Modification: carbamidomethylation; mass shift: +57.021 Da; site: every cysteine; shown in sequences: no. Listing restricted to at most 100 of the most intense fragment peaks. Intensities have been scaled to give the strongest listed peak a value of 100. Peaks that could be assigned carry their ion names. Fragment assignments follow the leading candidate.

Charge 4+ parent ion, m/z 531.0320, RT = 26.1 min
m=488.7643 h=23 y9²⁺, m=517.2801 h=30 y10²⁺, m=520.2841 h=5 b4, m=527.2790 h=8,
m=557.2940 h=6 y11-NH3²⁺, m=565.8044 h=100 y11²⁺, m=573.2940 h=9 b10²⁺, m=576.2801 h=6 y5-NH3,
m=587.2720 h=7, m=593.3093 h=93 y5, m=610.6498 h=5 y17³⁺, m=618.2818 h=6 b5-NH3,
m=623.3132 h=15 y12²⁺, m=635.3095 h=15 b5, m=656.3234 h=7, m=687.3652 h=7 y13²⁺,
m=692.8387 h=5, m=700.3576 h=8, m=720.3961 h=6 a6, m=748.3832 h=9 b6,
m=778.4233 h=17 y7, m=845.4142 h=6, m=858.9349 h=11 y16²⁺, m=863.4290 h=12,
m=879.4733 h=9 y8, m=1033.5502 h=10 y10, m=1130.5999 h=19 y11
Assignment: KYIDDLKDPGPTGKPYSAR
Reliability: 99%
Modifications: none | Molecular formula: C95H149N25O30 | Theoretical neutral mass: 2120.0902 Da | Precursor mass error: +4.1 ppm | Intensity explained: 88% | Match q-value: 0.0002 | Neutral mass: 2120.099 Da

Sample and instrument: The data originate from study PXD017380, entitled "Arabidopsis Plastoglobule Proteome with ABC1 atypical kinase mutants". Sample from Arabidopsis thaliana. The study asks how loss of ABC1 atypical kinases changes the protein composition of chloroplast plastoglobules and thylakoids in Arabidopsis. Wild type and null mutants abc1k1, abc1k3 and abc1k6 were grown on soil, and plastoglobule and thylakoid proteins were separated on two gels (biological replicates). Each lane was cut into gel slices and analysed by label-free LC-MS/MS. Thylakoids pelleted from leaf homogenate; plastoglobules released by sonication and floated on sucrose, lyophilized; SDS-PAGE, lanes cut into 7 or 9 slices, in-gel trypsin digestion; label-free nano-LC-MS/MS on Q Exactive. Sample details: strain: Col-0; time: 2.5 weeks growth; medium: soil, 16 hour photoperiod. Enzyme used for proteolysis: trypsin. Instrument of acquisition: Q Exactive.